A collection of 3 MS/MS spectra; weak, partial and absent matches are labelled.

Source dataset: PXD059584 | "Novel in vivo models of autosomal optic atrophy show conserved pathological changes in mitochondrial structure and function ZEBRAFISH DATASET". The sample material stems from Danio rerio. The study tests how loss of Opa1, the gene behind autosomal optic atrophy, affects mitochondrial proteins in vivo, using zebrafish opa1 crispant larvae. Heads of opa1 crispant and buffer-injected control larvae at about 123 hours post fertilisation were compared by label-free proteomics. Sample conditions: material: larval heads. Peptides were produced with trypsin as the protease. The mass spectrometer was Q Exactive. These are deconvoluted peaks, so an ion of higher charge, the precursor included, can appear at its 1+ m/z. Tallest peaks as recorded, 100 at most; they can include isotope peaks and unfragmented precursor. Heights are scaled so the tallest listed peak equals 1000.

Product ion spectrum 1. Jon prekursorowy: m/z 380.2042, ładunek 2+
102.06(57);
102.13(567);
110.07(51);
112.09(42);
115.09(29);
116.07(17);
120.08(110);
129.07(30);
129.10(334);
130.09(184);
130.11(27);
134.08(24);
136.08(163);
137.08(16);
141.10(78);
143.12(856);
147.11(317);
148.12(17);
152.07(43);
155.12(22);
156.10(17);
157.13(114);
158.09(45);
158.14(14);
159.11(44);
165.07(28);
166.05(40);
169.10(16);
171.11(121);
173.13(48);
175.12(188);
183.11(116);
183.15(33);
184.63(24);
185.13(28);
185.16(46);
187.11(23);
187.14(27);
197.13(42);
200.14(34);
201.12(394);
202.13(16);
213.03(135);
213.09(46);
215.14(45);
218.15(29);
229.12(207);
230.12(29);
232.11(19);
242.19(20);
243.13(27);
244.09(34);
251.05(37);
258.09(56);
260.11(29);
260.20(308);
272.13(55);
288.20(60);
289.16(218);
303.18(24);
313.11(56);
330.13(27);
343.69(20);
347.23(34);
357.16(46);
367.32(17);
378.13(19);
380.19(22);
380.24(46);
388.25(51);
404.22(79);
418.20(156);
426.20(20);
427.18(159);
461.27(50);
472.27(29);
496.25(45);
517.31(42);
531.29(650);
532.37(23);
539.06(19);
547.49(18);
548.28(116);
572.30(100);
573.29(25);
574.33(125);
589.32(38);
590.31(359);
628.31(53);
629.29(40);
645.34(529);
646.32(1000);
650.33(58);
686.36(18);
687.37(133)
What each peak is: no ion series assigned
Best hit: none found
Precursor neutral mass: 758.394 Da

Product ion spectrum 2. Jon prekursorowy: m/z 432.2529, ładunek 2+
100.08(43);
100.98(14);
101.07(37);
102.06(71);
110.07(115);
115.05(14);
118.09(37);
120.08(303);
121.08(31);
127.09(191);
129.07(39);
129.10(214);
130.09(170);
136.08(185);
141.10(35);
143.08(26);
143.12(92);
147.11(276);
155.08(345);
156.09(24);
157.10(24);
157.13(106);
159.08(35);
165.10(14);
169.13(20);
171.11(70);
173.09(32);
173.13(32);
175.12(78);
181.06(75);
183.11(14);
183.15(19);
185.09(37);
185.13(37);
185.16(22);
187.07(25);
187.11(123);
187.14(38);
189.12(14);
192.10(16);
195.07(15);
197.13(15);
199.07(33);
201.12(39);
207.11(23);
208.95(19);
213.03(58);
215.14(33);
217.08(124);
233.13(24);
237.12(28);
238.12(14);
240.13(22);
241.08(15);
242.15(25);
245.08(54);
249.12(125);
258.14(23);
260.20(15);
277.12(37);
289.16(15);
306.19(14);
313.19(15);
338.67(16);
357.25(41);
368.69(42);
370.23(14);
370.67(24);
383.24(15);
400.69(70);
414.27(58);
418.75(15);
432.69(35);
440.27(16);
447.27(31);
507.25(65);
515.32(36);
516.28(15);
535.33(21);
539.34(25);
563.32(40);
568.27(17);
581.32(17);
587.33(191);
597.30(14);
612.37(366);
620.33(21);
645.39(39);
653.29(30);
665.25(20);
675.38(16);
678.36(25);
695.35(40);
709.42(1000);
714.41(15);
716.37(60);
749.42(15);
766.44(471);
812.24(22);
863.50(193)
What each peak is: no ion series assigned
Best hit: no reliable match
Precursor neutral mass: 862.491 Da

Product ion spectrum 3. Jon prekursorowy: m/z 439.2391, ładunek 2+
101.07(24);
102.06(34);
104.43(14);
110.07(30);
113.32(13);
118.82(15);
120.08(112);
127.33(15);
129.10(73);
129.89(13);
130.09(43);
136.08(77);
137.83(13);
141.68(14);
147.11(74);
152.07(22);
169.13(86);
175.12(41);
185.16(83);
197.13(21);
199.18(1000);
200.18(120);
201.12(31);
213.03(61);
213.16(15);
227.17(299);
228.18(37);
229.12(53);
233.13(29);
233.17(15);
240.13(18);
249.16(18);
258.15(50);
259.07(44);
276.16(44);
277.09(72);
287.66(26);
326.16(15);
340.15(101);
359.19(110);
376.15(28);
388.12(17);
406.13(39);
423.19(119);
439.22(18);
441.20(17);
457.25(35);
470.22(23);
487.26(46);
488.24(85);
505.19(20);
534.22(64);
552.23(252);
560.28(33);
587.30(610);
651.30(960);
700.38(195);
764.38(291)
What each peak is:
147.11	y1
276.16	y2
423.19	y3
552.23	y4
651.30	y5
326.16	y5 2+
764.38	y6
227.17	b2
129.10	y1-H2O
130.09	y1-NH3
258.15	y2-H2O
359.19	y3-CH4SO
488.24	y4-CH4SO
534.22	y4-H2O
587.30	y5-CH4SO
700.38	y6-CH4SO
199.18	a2
185.16	int LV-CO
201.12	int VE-CO
213.16	int LV
229.12	int VE
259.07	int EM[Oxidation]-H2O
277.09	int EM[Oxidation]
376.15	int VEM[Oxidation]
388.12	int EM[Oxidation]E-H2O
406.13	int EM[Oxidation]E
102.06	imm E
200.18	a2 isotope
228.18	b2 isotope
Best hit: LLVEM[Oxidation]EK
Confidence in the match: firm, 98%
Also possible: none close
Monoisotopic mass: 876.4627 Da
Organism: Danio rerio
Precursor neutral mass: 876.464 Da
Stretches of unproven order: none